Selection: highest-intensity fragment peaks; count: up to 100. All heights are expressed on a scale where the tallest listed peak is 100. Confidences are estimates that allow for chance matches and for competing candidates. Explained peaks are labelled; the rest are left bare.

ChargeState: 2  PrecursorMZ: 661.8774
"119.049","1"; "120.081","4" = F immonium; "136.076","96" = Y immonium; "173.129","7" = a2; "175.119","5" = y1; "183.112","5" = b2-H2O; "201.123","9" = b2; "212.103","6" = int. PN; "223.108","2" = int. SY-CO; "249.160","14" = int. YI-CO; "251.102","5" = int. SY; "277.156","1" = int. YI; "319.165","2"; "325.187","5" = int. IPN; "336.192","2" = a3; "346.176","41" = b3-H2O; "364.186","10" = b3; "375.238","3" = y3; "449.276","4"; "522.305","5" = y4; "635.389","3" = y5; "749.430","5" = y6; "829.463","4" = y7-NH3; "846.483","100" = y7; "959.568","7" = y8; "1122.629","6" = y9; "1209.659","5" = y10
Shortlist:
1) ISYIPNLFSLR [0.50]
2) ISYIPNLFSIR [0.50]
Measured neutral mass: 1321.740 Da

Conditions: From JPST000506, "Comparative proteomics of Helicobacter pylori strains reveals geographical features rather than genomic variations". Conditions of this sample: organism: Helicobacter pylori. The peptides come from proteins digested with trypsin.